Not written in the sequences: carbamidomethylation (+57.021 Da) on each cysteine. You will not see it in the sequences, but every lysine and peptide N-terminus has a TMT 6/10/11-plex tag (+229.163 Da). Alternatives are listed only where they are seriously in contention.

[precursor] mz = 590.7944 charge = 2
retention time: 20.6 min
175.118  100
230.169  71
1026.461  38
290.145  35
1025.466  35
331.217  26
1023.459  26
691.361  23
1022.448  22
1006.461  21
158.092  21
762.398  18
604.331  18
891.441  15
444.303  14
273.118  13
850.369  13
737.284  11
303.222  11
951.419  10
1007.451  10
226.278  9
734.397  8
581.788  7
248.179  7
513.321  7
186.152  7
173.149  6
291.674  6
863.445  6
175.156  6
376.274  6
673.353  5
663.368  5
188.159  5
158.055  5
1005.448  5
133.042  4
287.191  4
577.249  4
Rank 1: TLCSAEDR, probability 99%
Error: -1.2 ppm
Source protein: DENN domain-containing protein 3 (DENND3, A2RUS2)
Protein positions: 1172-1179
Protein's organism: Homo sapiens
Stretches of unproven order: none
Interpreted peaks:
175.118  100 y(1)
230.169  71 tag ion
1026.461  38 unknown
290.145  35 y(2)
1025.466  35 unknown
331.217  26 b(1)
1023.459  26 unknown
691.361  23 b(4)
1022.448  22 unknown
1006.461  21 b(7)
158.092  21 y(1)-NH3
762.398  18 b(5)
604.331  18 b(3)
891.441  15 b(6)
444.303  14 b(2)
273.118  13 y(2)-NH3
850.369  13 y(7)
737.284  11 y(6)
303.222  11 a(1)
951.419  10 unknown
1007.451  10 unknown
226.278  9 unknown
734.397  8 unknown
581.788  7 p-H2O++
248.179  7 unknown
513.321  7 unknown
186.152  7 unknown
173.149  6 unknown
291.674  6 unknown
863.445  6 a(6)
175.156  6 unknown
376.274  6 unknown
673.353  5 b(4)-H2O
663.368  5 a(4)
188.159  5 unknown
158.055  5 unknown
1005.448  5 unknown
133.042  4 imm C(cam)
287.191  4 unknown
577.249  4 unknown

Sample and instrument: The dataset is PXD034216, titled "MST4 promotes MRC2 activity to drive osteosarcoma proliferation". The sample analysed here came from Homo sapiens. Experimental condition: strain: SaOS-2; material: osteosarcoma cells; tmt mix: MST4 overexpression and empty vector control, three replicates each. enzyme=trypsin. Peptides were fragmented with HCD and the spectra were recorded on Orbitrap Fusion.